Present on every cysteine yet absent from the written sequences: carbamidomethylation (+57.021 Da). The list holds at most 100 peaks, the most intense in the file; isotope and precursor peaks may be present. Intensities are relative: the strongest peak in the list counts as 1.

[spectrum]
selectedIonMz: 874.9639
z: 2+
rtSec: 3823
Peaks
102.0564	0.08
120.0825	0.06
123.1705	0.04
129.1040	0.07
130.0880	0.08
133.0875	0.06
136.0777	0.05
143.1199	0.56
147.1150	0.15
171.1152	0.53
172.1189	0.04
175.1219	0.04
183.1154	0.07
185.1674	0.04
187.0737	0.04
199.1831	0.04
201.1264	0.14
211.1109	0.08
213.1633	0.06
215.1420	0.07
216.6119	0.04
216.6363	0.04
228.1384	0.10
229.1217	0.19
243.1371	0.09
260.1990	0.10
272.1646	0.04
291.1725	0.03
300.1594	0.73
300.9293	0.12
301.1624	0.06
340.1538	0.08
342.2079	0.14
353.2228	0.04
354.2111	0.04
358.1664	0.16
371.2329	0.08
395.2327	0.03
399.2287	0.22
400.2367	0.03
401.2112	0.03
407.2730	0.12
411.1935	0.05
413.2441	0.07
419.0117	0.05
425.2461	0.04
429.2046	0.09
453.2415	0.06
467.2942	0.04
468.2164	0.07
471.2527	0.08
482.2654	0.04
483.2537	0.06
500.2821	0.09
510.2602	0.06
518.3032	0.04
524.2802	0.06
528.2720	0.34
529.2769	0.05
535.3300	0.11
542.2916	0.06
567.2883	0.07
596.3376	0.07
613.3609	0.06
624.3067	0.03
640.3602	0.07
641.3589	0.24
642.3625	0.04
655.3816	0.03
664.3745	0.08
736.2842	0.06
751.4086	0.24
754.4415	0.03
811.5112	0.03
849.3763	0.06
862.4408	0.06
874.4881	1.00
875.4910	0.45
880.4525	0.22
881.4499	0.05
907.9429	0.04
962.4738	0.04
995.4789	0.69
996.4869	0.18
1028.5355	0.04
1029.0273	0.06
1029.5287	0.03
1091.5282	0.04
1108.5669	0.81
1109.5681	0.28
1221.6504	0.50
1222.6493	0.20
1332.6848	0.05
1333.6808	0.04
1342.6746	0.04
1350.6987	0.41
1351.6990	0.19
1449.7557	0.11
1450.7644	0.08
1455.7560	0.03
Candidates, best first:
1) GIEVEILDESEQFLK (99%)
Modifications: none | Chemical formula: C78H125N17O28 | Theoretical neutral mass: 1747.8880 Da | Precursor mass error: +14.4 ppm | Matched intensity: 70% | Bond coverage: 13 of 14 | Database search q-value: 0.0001 | Species: Carnobacterium divergens | Precursor neutral mass: 1747.913 Da
Interpreted peaks: 102.0564 -> imm(E), 120.0825 -> imm(F), 129.1040 -> y1-H2O, 130.0880 -> y1-NH3, 143.1199 -> a2, 147.1150 -> y1, 171.1152 -> b2, 172.1189 -> b2 13C, 201.1264 -> EV-CO internal, 211.1109 -> EV-H2O internal, 215.1420 -> IE-CO internal, 229.1217 -> EV internal, 243.1371 -> IE internal, 260.1990 -> y2, 272.1646 -> a3, 300.1594 -> b3, 301.1624 -> b3 13C, 340.1538 -> EVE-H2O internal, 342.2079 -> IEV internal, 358.1664 -> EVE internal, 371.2329 -> a4, 399.2287 -> b4, 407.2730 -> y3, 471.2527 -> IEVE internal, 510.2602 -> b5-H2O, 518.3032 -> y4-NH3, 528.2720 -> b5, 529.2769 -> b5 13C, 535.3300 -> y4, 613.3609 -> a6, 641.3589 -> b6, 642.3625 -> b6 13C, 664.3745 -> y5, 751.4086 -> y6, 754.4415 -> b7, 862.4408 -> y7-H2O, 880.4525 -> y7, 881.4499 -> y7 13C, 995.4789 -> y8, 996.4869 -> y8 13C, 1108.5669 -> y9, 1109.5681 -> y9 13C, 1221.6504 -> y10, 1222.6493 -> y10 13C, 1332.6848 -> y11-H2O, 1333.6808 -> y11-H2O 13C, 1350.6987 -> y11, 1351.6990 -> y11 13C, 1449.7557 -> y12, 1450.7644 -> y12 13C

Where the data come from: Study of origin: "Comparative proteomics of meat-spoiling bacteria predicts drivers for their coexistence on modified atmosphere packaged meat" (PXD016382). Conditions of this sample: material: bacterial cells; medium: meat simulation medium; time: exponential growth phase. Proteolytic enzyme: trypsin. Peptides were fragmented with HCD and the spectra were recorded on Q Exactive HF-X.